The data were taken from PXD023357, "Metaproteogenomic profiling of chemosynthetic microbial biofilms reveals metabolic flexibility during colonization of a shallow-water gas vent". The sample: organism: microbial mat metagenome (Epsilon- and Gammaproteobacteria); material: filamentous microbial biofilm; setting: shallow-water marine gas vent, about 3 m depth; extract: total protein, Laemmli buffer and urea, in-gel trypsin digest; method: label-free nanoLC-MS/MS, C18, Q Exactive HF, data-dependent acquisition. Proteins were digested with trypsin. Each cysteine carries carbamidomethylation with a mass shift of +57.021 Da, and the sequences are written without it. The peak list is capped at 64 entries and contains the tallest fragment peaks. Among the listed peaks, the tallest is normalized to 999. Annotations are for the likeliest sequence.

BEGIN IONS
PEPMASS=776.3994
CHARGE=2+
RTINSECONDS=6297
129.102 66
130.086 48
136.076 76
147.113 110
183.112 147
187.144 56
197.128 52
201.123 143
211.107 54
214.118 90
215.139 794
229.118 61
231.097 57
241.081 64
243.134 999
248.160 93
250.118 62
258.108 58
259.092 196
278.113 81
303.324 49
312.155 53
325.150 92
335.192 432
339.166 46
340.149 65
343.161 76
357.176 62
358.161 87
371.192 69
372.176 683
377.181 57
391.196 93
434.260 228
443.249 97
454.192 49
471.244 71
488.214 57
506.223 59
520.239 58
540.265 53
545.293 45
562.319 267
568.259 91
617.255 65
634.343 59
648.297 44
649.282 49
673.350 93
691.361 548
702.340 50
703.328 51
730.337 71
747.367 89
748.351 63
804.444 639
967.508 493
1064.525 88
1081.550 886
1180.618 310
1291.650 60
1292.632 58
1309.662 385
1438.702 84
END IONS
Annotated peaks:
mz,ion
147.11,y1 +K
248.16,y2 +T
335.19,y3 +S
434.26,y4 +V
562.32,y5 +Q
691.36,y6 +E
804.44,y7 +I
967.51,y8 +Y
1081.55,y9 +N
1180.62,y10 +V
1309.66,y11 +E
1438.70,y12 +E
243.13,b2 +IE
372.18,b3 +E
471.24,b4 +V
748.35,b6 +NY
129.10,y1-H2O
130.09,y1-NH3
545.29,y5-NH3
673.35,y6-H2O
1064.53,y9-NH3
1291.65,y11-H2O
1292.63,y11-NH3
568.26,b5-NH3
730.34,b6-H2O
215.14,a2
443.25,a4
201.12,internal EV-CO
211.11,internal EV-H2O
214.12,internal VN
229.12,internal EV
231.10,internal EE-CO
241.08,internal EE-H2O
250.12,internal NY-CO
258.11,internal EQ
259.09,internal EE
278.11,internal NY
325.15,internal EVN-H2O
339.17,internal EQV-H2O
340.15,internal EEV-H2O
343.16,internal EVN
357.18,internal EQV
358.16,internal EEV
371.19,internal IEQ
377.18,internal VNY
391.20,internal NYI
506.22,internal EVNY
520.24,internal NYIE
136.08,immonium Y
Ranked matches:
  IEEVNYIEQVSTK | 0.90
Modified residues: none
Calculated monoisotopic mass: 1550.7828 Da
Precursor mass error: +0.9 ppm
Explained intensity: 91%
Cleavages seen: 12 of 12
Residues whose order the peaks leave open: none